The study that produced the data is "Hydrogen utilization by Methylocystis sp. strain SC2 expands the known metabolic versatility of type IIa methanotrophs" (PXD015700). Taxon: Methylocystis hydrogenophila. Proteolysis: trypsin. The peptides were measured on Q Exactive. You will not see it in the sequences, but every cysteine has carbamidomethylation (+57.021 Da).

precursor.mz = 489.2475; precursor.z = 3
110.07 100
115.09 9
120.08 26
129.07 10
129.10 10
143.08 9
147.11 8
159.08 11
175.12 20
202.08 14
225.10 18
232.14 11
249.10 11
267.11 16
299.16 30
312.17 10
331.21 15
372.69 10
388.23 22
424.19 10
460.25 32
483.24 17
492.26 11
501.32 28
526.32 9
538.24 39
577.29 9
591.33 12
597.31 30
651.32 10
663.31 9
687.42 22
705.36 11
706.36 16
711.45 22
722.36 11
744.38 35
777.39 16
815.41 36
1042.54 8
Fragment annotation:
110.07,immonium H
120.08,immonium F
159.08,int SA
175.12,y1
225.10,b2
232.14,y2
249.10,int HE-H2O
267.11,int HE
299.16,y5(2+)
331.21,y3
372.69,y6(2+)
424.19,b4
460.25,y4
483.24,parent-H2O(3+)
538.24,b5
577.29,y10-NH3(2+)
597.31,y5
651.32,b6
722.36,b7
744.38,y6
815.41,y7
1042.54,y9
Candidates: {"HSAQNIAFHEVGR": "confident"}
Formula: C63H96N22O19
Monoisotopic mass: 1464.7222 Da
Error: -1.0 ppm
Matched intensity: 67%
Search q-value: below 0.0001
Protein: Homoserine O-acetyltransferase (metXA, A0ABX6EHN5)
Neutral mass: 1464.721 Da
Order not shown by the fragments: H1-S2, A3-Q4